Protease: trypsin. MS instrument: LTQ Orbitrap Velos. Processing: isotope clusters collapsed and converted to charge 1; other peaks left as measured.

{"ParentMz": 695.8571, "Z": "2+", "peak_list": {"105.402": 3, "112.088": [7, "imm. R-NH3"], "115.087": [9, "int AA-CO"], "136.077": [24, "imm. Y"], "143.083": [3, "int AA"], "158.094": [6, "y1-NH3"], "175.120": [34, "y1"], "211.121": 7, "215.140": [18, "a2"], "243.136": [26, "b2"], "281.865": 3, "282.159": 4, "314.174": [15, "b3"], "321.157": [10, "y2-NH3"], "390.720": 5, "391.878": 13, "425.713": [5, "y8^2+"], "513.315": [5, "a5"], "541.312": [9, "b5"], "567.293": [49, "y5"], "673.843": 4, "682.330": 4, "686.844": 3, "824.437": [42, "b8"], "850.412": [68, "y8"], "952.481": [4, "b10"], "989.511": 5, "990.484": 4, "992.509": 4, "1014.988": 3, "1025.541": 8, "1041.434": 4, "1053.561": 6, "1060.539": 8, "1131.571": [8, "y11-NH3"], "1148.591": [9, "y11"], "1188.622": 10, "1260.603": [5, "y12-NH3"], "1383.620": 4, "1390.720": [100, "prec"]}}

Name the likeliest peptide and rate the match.
LEAARPADAGTYR
Probability: 0.99

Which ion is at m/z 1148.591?
The ion observed at m/z 1148.591 is y11. It represents the last 11 residues (AARPADAGTYR), charge 1+.

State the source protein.
Immunoglobulin superfamily member 8 (Igsf8, Q8R366), residues 391 to 403.